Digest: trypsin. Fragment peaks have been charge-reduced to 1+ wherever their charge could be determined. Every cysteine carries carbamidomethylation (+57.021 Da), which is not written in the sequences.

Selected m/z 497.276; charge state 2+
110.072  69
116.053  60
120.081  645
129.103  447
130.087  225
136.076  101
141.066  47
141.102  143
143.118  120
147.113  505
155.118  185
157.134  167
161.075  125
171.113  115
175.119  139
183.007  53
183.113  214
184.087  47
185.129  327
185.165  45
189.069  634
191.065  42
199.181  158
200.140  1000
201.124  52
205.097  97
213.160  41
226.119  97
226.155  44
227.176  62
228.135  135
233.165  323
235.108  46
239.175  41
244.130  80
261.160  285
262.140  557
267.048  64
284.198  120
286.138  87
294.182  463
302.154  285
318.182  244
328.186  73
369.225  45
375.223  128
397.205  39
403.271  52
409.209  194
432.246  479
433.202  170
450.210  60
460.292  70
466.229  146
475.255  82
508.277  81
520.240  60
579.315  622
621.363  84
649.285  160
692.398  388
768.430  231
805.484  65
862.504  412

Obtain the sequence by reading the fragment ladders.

Precursor m/z 497.276 at 2+ works out to 992.537 Da neutral mass.

The y-ion series, read from the C-terminus, with a start of 19.018 (water plus a proton):
y1 147.113: +128.095 = K
y2 262.140: +115.027 = D
y3 375.223: +113.083 = L/I
y4 432.246: +57.023 = G
y5 579.315: +147.069 = F
y6 692.398: +113.083 = L/I
y7 805.484: +113.086 = L/I
y8 862.504: +57.020 = G
Step from the final y ion to the whole peptide (MH+): 131.04 = M

b series, read from the N-terminus, starting from a proton (1.007):
b2 189.069: +188.062 = a gap that could be G + M, or S + T
b3 302.154: +113.085 = L/I

The matched peptide is MGLLFGLDK, calculated mass 992.536 Da. Note that the steps do not separate L from I.

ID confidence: very strong, 99%
Labelled peaks:
- y1, 147.113
- y2, 262.140
- y3, 375.223
- y4, 432.246
- y5, 579.315
- y6, 692.398
- y7, 805.484
- y8, 862.504
- b2, 189.069
- b3, 302.154
- y1-H2O, 129.103
- y1-NH3, 130.087
- y2-H2O, 244.130
- a2, 161.075
- int GL-CO, 143.118
- int GL, 171.113
- int LL-CO, 199.181
- int FG, 205.097
- int LL, 227.176
- int LF-CO, 233.165
- int LF, 261.160
- int GLL, 284.198
- int GLD, 286.138
- int LFG, 318.182
- immonium F, 120.081